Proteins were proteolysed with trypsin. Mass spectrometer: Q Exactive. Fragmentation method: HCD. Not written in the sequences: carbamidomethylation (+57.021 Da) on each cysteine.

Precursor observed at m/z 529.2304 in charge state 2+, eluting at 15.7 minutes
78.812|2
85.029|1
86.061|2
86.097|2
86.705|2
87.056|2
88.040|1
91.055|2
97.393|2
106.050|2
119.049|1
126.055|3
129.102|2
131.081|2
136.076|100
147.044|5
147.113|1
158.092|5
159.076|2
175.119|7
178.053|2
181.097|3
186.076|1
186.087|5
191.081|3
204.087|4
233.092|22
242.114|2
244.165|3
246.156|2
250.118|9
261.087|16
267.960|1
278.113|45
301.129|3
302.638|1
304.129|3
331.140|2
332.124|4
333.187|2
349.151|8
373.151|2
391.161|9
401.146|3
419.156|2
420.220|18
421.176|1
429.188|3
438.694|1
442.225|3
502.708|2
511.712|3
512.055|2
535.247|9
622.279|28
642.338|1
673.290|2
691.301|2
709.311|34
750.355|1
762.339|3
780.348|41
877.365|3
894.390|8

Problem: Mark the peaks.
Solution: 175.12 y(1), 246.16 y(2), 333.19 y(3), 420.22 y(4), 535.25 y(5), 622.28 y(6), 709.31 y(7), 780.35 y(8), 894.39 y(9), 278.11 b(2), 349.15 b(3), 158.09 y(1)-NH3, 302.64 y(6)-H2O++, 691.30 y(7)-H2O, 762.34 y(8)-H2O, 877.37 y(9)-NH3, 438.69 y(9)-H2O++, 261.09 b(2)-NH3, 331.14 b(3)-H2O, 332.12 b(3)-NH3, 419.16 b(4)-NH3, 250.12 a(2), 131.08 int. AS-CO, 159.08 int. AS, 186.09 int. NA, 87.06 imm. N, 88.04 imm. D, 136.08 imm. Y

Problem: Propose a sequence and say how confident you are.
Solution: YNASSDSSAR [99%]

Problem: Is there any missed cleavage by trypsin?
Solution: It has none.